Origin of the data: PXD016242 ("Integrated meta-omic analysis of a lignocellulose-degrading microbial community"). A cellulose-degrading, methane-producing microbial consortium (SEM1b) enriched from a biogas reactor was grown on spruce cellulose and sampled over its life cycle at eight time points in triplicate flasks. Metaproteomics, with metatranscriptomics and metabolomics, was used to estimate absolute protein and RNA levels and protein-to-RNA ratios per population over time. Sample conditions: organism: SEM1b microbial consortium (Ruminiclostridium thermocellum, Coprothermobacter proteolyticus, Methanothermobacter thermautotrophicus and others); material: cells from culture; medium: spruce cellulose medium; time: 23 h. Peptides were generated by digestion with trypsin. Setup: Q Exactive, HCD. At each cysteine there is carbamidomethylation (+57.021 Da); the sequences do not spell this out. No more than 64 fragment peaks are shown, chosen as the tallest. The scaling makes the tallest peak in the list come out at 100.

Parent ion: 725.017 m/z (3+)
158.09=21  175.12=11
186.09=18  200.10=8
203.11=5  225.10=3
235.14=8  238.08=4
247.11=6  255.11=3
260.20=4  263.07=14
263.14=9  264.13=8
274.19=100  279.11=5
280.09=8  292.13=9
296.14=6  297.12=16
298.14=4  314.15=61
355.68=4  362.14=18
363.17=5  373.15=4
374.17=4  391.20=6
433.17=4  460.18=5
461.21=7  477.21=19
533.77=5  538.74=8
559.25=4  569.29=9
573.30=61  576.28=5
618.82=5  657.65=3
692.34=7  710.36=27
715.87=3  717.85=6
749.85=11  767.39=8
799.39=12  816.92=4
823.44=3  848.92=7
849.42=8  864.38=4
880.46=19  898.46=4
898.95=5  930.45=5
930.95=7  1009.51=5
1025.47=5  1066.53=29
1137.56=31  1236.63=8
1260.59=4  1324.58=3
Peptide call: NAQYVVDM[Oxidation]VAGEGIHPSDVR
Estimated probability: 99%
Close rivals: none found
Calculated monoisotopic mass: 2172.0270 Da; Backbone bonds with an ion: 16 of 19; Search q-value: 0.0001; From protein: Coenzyme F420 hydrogenase subunit alpha (frhA, P19496); Location: 136-155; Residues whose order the peaks leave open: N1-A2, P16-D18
Matched peaks: y1 (175.12), y2 (274.19), y5 (573.30), y6 (710.36), y6++ (355.68), y7 (823.44), y8 (880.46), y9 (1009.51), y10 (1066.53), y10++ (533.77), y11 (1137.56), y11++ (569.29), y12 (1236.63), y12++ (618.82), y13++ (692.34), y14++ (749.85), y15++ (799.39), y16++ (848.92), y17++ (930.45), b2 (186.09), b3 (314.15), b4 (477.21), b5 (576.28), y14-CH4SO++ (717.85), y15-CH4SO++ (767.39), y16-CH4SO++ (816.92), y17-CH4SO++ (898.46), b3-H2O (296.14), b3-NH3 (297.12), b4-NH3 (460.18), b5-NH3 (559.25), a2 (158.09), internal-AQ (200.10), internal-YV-CO (235.14), internal-DM[Oxidation] (263.07), internal-YV (263.14), internal-QY-CO (264.13), internal-QY (292.13), internal-VDM[Oxidation] (362.14), internal-AQY (363.17), internal-QYV (391.20), internal-DM[Oxidation]VA (433.17), internal-VVDM[Oxidation] (461.21), y16++ isotope (849.42), y17-CH4SO++ isotope (898.95), y17++ isotope (930.95)